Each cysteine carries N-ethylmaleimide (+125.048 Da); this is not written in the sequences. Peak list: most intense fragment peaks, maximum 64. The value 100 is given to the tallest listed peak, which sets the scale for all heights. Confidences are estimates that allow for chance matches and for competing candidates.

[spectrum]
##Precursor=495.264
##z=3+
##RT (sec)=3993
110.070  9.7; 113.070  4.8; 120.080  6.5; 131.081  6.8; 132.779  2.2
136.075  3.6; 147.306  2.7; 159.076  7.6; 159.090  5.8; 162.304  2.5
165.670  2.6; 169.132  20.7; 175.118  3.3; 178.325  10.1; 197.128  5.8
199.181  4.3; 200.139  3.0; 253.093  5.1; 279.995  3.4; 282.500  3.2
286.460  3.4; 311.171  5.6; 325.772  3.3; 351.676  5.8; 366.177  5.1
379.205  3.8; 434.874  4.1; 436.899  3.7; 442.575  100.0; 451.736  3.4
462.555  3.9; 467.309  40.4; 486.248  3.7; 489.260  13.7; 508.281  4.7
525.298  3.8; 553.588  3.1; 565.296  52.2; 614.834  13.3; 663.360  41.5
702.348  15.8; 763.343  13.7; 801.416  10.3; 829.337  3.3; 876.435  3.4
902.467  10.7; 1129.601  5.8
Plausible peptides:
#1 GTPVNLTVHWGFR (99%)
Calculated monoisotopic mass: 1482.7732 Da; Share of listed intensity explained: 71%; Backbone bonds with an ion: 10 of 12; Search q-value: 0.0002; Measured neutral mass: 1482.770 Da
Marked peaks: 110.07: imm(H) | 120.08: imm(F) | 131.08: a2 | 159.08: b2 | 159.09: imm(W) | 169.13: int PV-CO | 175.12: y1 | 197.13: int PV | 311.17: int PVN | 351.68: y5(2+) | 379.21: y3 | 442.58: y11(3+) | 451.74: y7(2+) | 489.26: precursor-H2O(3+) | 508.28: y8(2+) | 565.30: y4 | 614.83: y10(2+) | 663.36: y11(2+) | 702.35: y5 | 801.42: y6 | 902.47: y7 | 1129.60: y9

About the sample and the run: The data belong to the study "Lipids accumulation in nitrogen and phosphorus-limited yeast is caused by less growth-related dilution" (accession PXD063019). Species in the dataset: Yarrowia lipolytica and Rhodotorula toruloides. The sample: strain: IFO0880; material: cells; method: label-free data-dependent acquisition, Orbitrap Fusion Lumos. The peptides come from proteins digested with trypsin. These are HCD spectra.